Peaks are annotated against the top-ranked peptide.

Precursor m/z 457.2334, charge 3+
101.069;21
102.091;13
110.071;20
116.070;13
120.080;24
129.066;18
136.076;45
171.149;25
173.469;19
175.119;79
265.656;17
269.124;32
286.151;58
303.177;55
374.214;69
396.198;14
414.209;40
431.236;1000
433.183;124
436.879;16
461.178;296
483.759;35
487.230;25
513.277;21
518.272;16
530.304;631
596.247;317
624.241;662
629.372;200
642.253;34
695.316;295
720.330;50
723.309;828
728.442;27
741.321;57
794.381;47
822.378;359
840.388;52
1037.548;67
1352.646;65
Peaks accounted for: 110.071 -> immonium H; 129.066 -> GA internal; 136.076 -> immonium Y; 175.119 -> y1; 265.656 -> y5 2+; 286.151 -> y2-NH3; 303.177 -> y2; 374.214 -> y3; 414.209 -> y4-NH3; 431.236 -> y4; 461.178 -> b4-H2O; 513.277 -> y5-NH3; 530.304 -> y5; 624.241 -> b5-H2O; 629.372 -> y6; 642.253 -> b5; 723.309 -> b6-H2O; 728.442 -> y7; 741.321 -> b6; 822.378 -> b7-H2O; 840.388 -> b7
Matches:
  EPDHYVVVGAQR [secure]
Mods: none
Molecular formula: C60H92N18O19
Theoretical neutral mass: 1368.6786 Da
Error: -0.2 ppm
Bonds covered: 7 of 11
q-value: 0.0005
Organism: Homo sapiens
Observed mass: 1368.678 Da
Stretches of unproven order: E1-Y5

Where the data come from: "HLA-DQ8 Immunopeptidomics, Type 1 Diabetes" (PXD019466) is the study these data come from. The sample originates from Homo sapiens. The sample: material: B lymphoblastoid cells (EBV-transformed), HLA-DQ8 immunopurified peptides; extract: anti-HLA-DQ immunoaffinity, acid elution. Protease treatment was omitted before the peptides were measured. Instrument for these spectra: Orbitrap Fusion.